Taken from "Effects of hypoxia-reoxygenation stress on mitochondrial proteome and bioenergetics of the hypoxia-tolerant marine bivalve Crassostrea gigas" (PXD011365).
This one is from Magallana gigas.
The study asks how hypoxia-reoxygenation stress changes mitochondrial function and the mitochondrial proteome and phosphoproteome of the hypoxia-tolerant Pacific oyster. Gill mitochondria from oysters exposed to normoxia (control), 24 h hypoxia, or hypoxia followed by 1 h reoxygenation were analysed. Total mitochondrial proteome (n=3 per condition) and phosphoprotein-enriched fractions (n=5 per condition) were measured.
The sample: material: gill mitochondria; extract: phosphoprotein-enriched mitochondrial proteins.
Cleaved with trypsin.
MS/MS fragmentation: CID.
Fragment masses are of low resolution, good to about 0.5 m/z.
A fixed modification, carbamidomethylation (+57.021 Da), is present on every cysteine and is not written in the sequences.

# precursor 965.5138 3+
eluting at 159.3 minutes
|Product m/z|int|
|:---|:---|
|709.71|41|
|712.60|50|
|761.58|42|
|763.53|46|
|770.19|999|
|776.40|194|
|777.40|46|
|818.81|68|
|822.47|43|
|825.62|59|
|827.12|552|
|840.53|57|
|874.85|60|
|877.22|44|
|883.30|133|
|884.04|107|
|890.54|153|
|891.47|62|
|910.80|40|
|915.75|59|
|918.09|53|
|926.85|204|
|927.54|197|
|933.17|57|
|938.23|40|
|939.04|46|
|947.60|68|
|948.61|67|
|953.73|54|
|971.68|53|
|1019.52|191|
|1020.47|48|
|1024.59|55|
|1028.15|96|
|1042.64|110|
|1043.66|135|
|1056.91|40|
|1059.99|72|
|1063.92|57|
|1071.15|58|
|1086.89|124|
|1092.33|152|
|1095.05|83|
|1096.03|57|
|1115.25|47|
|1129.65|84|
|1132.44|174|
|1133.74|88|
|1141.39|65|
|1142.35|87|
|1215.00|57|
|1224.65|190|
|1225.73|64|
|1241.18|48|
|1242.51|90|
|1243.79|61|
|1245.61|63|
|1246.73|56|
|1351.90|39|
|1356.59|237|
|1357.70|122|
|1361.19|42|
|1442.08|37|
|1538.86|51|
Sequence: DAILSIVGAMASLNPPVLLENPDNQFR
ID confidence: 90%
Share of listed intensity explained: 66%; Backbone bonds with an ion: 12 of 26; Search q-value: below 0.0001; Precursor neutral mass: 2893.520 Da
Assigned peaks: {"712.60": "b7", "770.19": "y13++", "776.40": "y6", "777.40": "y6 isotope", "822.47": "b9-H2O", "825.62": "b17++", "827.12": "y14++", "840.53": "b9", "883.30": "y15++", "890.54": "y7", "891.47": "y7 isotope", "926.85": "y16++", "971.68": "b10", "1019.52": "y8", "1020.47": "y8 isotope", "1024.59": "b11-H2O", "1028.15": "y18++", "1042.64": "b11", "1092.33": "y20++", "1129.65": "b12", "1132.44": "y9", "1224.65": "b13-H2O", "1225.73": "b13-H2O isotope", "1242.51": "b13", "1245.61": "y10", "1246.73": "y10 isotope", "1356.59": "b14", "1357.70": "b14 isotope", "1538.86": "y13"}